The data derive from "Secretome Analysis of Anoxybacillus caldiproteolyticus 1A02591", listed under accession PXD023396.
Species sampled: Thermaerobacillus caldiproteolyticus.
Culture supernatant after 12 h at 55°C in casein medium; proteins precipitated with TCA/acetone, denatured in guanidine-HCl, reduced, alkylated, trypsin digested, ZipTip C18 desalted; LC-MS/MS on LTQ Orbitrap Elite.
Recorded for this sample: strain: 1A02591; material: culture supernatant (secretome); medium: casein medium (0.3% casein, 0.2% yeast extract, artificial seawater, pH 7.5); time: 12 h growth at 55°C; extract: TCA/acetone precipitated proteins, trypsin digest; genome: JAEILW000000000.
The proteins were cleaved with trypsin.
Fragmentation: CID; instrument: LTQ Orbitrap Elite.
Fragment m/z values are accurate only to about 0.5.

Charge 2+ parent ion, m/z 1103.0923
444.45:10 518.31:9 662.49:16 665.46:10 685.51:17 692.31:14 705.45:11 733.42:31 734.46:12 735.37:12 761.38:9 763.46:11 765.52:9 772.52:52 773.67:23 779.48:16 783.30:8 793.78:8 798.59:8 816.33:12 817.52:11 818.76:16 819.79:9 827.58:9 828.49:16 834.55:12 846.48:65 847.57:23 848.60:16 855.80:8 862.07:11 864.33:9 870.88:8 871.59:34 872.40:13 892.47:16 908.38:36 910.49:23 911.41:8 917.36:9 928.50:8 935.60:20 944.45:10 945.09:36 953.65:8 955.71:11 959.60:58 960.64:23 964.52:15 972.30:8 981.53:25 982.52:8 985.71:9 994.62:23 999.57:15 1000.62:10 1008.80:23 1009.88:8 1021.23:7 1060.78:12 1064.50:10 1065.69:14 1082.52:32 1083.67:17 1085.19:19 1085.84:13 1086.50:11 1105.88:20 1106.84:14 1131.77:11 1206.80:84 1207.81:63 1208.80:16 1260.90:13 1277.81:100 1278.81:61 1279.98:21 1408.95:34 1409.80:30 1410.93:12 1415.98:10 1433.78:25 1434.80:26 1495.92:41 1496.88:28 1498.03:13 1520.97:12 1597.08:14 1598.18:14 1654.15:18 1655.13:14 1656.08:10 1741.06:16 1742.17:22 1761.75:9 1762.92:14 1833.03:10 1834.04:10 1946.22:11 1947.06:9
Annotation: y4 444.45 | y7 685.51 | y8 772.52 | y8 13C 773.67 | b8-H2O 779.48 | y17 2+ 827.58 | y9 871.59 | y9 13C 872.40 | b9-H2O 910.49 | b9-H2O 13C 911.41 | b9 928.50 | b10-H2O 981.53 | b10 999.57 | b10 13C 1000.62 | y10 1008.80 | y10 13C 1009.88 | b11-H2O 1082.52 | b11-H2O 13C 1083.67 | y11 1105.88 | y11 13C 1106.84 | y12 1206.80 | y12 13C 1207.81 | y13 1277.81 | y13 13C 1278.81 | y14 1408.95 | y14 13C 1409.80 | b14 1433.78 | b14 13C 1434.80 | y15 1495.92 | y15 13C 1496.88 | y16 1597.08 | y16 13C 1598.18 | y18 1741.06 | b19 1833.03 | b19 13C 1834.04
Call: FAVFSGTSMATPHVSGALALIK [99%]
Modified residues: none | Mass error: +1.7 ppm | Share of listed intensity explained: 49% | Bond coverage: 14 of 21 | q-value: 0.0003 | Protein: Major intracellular serine protease (HNR31_003402, A0A7V9Z9R1) | Protein positions: 244-265 | Stretches of unproven order: F1-F4, G16-L18, L20-K22